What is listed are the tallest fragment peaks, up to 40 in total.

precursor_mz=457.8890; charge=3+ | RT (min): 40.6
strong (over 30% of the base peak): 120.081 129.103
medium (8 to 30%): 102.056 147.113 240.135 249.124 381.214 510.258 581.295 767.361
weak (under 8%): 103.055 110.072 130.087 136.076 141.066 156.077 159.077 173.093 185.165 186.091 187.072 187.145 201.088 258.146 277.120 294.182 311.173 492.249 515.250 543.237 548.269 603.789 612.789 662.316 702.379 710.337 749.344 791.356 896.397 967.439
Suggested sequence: FEKAEGEAESFK (prob. 99%)
Mods: none; Formula: C61H90N14O22; Theoretical neutral mass: 1370.6354 Da; Bonds covered: 11 of 11; Protein match: Tropomyosin (NEMVEDRAFT_v1g210012, A7SC63); Position in protein: 42-53; Taxon: Nematostella vectensis; Measured neutral mass: 1370.645 Da; Stretches of unproven order: none
What each peak is:
102.06: immonium E
120.08: immonium F
129.10: y1-H2O
130.09: y1-NH3
147.11: y1
159.08: int(EG-CO)
173.09: int(AE-CO)
187.07: int(EG)
201.09: int(AE)
240.14: int(EK-H2O)
249.12: a2
258.15: int(EK)
277.12: b2
294.18: y2
381.21: y3
492.25: y4-H2O
510.26: y4
548.27: y10++
581.30: y5
603.79: y11-H2O++
612.79: y11++
662.32: b6
710.34: y6
749.34: y7-H2O
767.36: y7
791.36: b7
896.40: y8
967.44: y9

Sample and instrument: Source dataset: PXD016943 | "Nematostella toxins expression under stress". The sample analysed here came from Nematostella vectensis. Recorded for this sample: material: whole polyps (3 females pooled); strain: North Carolina population; treatment: control (20 °C, normal conditions). Enzyme: trypsin. The instrument was Q Exactive, and the fragmentation method was HCD.